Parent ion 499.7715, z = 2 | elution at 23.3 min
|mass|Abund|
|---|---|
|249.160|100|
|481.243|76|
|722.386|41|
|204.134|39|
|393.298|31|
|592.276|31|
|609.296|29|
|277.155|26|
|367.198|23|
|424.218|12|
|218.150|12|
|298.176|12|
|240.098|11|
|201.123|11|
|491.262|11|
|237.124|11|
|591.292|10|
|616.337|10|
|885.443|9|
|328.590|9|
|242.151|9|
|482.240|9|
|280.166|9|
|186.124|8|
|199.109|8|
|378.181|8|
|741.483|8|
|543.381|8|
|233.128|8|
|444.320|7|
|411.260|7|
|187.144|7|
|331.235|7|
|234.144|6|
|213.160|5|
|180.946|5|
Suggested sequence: LYLQGGYGK (99%)
Modifications: none | Elemental formula: C47H71N11O13 | Mass error: +5.2 ppm | Intensity explained: 66% | Cleavages seen: 7 of 8 | Order not fixed by the main ion series: G8-K9
Marked peaks: 249.160 a2 | 481.243 y5 | 722.386 y7 | 204.134 y2 | 592.276 y6-NH3 | 609.296 y6 | 277.155 b2 | 367.198 y3 | 424.218 y4 | 491.262 prec-NH3^2+ | 885.443 y8 | 242.151 LQ internal | 186.124 y2-H2O

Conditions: The proteins had been digested by trypsin. These are HCD spectra acquired on Q Exactive.